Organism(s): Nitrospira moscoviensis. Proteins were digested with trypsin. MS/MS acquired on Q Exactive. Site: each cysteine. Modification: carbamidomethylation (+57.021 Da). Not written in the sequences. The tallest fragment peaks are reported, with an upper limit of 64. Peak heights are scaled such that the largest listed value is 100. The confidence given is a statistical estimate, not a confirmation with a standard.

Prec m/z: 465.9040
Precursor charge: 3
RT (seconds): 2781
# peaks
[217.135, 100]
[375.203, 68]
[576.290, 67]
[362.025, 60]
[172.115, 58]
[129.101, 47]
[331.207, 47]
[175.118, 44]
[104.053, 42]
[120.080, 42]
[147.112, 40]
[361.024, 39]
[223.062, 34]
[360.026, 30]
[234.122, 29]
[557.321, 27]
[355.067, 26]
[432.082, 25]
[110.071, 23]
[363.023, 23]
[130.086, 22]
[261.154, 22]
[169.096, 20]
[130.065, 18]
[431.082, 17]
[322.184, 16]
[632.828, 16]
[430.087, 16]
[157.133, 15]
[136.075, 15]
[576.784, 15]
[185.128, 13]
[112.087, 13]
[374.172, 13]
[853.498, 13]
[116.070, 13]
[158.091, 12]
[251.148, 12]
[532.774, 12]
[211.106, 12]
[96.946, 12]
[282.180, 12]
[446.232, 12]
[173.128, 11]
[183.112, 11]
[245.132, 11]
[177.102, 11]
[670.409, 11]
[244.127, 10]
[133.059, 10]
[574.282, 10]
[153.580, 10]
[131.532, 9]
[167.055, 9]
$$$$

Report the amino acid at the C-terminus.
R = arginine.

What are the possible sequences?
* MISTVDFRN(deam)GVR, probability 98%

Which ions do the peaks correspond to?
175.118 → y1
331.207 → y3
446.232 → y4
375.203 → y6++
532.774 → y9++
576.290 → y10++
632.828 → y11++
245.132 → b2
158.091 → y1-NH3
217.135 → a2
104.053 → Imm-M
112.087 → Imm-R-NH3
120.080 → Imm-F

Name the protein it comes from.
Elongation factor P (efp, A0A0K2GC09), residues 1 to 12.

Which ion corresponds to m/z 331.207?
For m/z 331.207, the assignment is y3: the last 3 residues (GVR), charge 1+.

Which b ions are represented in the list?
b2.

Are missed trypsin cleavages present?
1, namely after R8.